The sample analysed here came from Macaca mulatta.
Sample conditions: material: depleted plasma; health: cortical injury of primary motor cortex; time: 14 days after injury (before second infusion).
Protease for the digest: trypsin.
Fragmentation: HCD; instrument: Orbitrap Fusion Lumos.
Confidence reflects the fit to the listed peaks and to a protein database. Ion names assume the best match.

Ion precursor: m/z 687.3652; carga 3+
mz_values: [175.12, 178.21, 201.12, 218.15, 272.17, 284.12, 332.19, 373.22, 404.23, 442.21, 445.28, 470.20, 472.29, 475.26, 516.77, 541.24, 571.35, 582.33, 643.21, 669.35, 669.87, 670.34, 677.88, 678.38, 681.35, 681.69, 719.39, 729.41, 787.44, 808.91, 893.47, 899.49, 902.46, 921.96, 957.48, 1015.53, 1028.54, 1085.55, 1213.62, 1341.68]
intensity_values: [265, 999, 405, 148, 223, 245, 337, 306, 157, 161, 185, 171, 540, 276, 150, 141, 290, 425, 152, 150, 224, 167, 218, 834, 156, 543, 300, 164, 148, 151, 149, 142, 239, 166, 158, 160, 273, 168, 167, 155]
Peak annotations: 218.15 -> y2 +AK; 332.19 -> y4 +GG; 445.28 -> y5 +L; 582.33 -> y6 +H; 719.39 -> y7 +H; 516.77 -> y10 2+ +GQQ; 729.41 -> b6; 899.49 -> b8 +IG; 1028.54 -> b9 +E; 1085.55 -> b10 +G; 1213.62 -> b11 +Q; 1341.68 -> b12 +Q; 893.47 -> b16 2+; 921.96 -> b17 2+ +G; 957.48 -> b18 2+ +A; 201.12 -> y2-NH3; 681.35 -> prec-H2O 3+; 681.69 -> prec-NH3 3+
What it could be:
  PFNRLTIGEGQQHHLGGAK [very strong]
Modified residues: none; Chemical formula: C90H142N30O26; Calculated mass: 2059.0712 Da; Precursor mass error: +1.3 ppm; Intensity explained: 40%; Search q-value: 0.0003; Neutral mass: 2059.074 Da; Residues whose order the peaks leave open: P1-T6, I7-G8